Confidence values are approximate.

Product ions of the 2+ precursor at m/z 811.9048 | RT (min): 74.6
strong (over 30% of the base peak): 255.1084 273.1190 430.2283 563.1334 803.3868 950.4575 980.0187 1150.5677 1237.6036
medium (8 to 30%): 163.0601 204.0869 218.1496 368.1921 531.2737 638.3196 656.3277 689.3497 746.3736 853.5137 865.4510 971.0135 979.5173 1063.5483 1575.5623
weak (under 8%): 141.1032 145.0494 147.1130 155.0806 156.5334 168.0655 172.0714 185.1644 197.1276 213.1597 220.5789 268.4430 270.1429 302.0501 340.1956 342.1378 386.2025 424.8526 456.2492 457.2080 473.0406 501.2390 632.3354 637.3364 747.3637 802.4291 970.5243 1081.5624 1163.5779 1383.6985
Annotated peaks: 950.46 y10, 1237.60 y13, 803.39 y9, 430.23 y4, 1150.57 y12, 273.12 b3, 255.11 b3-H2O, 1063.55 y11, 368.19 b4-H2O, 531.27 y5, 218.15 y2, 746.37 y8, 656.33 b7-NH3, 689.35 y7, 386.20 b4, 147.11 y1, 172.07 b2
Potential peptides:
- GNTISSLFGGGTTPDAK (0.99)
Mods: none
Intensity explained: 63%
From protein: Hypoxia up-regulated protein 1 (HYOU1, Q9Y4L1)
Position in protein: 578-594
Species: Homo sapiens
Order not shown by the fragments: G1-N2, G11-T12, P14-D15

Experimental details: Sample source (organism): Homo sapiens. Sample details: strain: NB4; material: cells; medium: RPMI-1640; method: label-free nanoLC-MS/MS, Q Exactive, Top10 HCD. For these spectra the fragmentation method was HCD.